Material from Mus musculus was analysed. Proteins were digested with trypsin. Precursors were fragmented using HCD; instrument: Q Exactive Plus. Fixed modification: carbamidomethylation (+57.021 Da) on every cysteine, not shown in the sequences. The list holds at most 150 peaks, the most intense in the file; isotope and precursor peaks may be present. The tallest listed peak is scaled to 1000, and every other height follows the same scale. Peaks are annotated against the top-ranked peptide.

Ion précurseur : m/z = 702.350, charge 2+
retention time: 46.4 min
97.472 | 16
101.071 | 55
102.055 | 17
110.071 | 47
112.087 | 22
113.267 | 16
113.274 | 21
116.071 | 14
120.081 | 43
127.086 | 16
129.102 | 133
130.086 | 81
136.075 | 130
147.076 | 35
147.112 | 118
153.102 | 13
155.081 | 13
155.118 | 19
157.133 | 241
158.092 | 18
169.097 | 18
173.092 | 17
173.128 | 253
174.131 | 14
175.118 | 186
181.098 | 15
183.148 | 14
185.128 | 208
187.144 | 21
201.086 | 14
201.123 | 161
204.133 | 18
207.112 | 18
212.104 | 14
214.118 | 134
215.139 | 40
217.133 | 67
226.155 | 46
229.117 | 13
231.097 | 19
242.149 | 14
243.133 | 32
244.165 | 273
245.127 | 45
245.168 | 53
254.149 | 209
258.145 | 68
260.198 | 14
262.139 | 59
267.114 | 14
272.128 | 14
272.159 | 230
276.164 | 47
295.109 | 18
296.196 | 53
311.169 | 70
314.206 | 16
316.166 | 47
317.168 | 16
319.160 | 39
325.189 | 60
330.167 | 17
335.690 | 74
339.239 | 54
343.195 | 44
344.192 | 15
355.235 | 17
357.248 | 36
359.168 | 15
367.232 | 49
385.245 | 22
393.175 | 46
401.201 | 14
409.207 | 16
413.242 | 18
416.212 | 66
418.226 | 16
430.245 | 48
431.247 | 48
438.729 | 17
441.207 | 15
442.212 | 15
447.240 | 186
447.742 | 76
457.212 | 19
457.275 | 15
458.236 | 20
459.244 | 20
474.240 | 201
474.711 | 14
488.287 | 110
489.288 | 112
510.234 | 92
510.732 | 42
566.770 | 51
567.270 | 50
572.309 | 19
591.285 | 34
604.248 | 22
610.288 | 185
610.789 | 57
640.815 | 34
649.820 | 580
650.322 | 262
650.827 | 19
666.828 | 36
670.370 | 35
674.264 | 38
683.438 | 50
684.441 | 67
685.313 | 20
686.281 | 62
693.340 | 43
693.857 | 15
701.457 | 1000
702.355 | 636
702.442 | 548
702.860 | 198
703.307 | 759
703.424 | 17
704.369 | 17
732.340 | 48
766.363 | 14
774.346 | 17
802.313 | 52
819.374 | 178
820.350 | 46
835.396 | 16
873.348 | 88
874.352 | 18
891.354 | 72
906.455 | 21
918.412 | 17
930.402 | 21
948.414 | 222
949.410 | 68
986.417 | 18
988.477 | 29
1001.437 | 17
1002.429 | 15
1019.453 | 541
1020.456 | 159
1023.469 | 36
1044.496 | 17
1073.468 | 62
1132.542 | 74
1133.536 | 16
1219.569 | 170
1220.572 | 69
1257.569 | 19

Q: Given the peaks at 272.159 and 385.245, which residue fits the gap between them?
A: The match is leucine or isoleucine (L/I): gap 113.086, residue mass 113.084.

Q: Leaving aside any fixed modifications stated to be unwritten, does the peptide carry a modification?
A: The answer is no.

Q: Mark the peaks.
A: 147.112 [y1 +K]; 262.139 [y2 +D]; 319.160 [y3 +G]; 416.212 [y4 +P]; 572.309 [y5 +R]; 732.340 [y6 +C]; 819.374 [y7 +S]; 948.414 [y8 +E]; 474.711 [y8²⁺]; 1019.453 [y9 +A]; 510.234 [y9²⁺]; 1132.542 [y10 +I]; 566.770 [y10²⁺]; 1219.569 [y11 +S]; 610.288 [y11²⁺]; 666.828 [y12²⁺ +L]; 185.128 [b2 +AL]; 272.159 [b3 +S]; 385.245 [b4 +I]; 988.477 [b9]; 1257.569 [b12 +PGD]; 129.102 [y1-H2O]; 130.086 [y1-NH3]; 930.402 [y8-H2O]; 1001.437 [y9-H2O]; 254.149 [b3-H2O]; 367.232 [b4-H2O]; 157.133 [a2]; 244.165 [a3]; 357.248 [a4]; 693.340 [precursor-H2O²⁺]; 127.086 [internal-PG-CO]; 155.081 [internal-PG]; 173.092 [internal-AE-CO]; 173.128 [internal-LS-CO]; 201.086 [internal-AE]; 201.123 [internal-LS]; 296.196 [internal-LSI-H2O]; 314.206 [internal-LSI]; 401.201 [internal-SIAE]; 102.055 [immonium E]; 112.087 [immonium R-NH3]; 174.131 [internal-LS-CO 13C]; 245.168 [a3 13C]; 510.732 [y9²⁺ 13C]; 567.270 [y10²⁺ 13C]; 610.789 [y11²⁺ 13C]; 949.410 [y8 13C]; 1020.456 [y9 13C]; 1133.536 [y10 13C]; 1220.572 [y11 13C]

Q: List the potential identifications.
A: {"ALSIAESCRPGDK": "firm"}

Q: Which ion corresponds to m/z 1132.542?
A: The ion y10 accounts for m/z 1132.542: the last 10 residues (IAESCRPGDK), charge 1+.